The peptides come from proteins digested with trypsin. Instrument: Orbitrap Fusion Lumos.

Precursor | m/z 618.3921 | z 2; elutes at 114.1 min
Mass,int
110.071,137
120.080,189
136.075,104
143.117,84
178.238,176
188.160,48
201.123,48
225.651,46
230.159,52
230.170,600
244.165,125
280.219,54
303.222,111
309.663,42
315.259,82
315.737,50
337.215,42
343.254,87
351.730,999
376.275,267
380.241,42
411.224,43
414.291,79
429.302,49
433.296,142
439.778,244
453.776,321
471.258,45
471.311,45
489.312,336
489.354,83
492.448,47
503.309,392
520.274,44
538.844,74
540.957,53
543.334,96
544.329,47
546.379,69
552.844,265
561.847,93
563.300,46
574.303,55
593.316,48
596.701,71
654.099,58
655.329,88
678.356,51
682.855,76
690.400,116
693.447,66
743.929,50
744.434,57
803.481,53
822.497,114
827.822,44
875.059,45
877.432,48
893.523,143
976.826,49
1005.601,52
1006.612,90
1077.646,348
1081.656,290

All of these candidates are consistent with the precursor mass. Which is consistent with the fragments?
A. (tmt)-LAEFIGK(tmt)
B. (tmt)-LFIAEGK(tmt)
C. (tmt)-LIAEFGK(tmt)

(tmt)-LAEFIGK(tmt), candidate A.

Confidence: 0.99
Ion assignments: immonium F 120.08, tag ion 230.17, a1 315.26, b1 343.25, y1 376.28, b2 414.29, y2 433.30, b3 543.33, y3 546.38, b4 690.40, y4 693.45, b5 803.48, y5 822.50, y6 893.52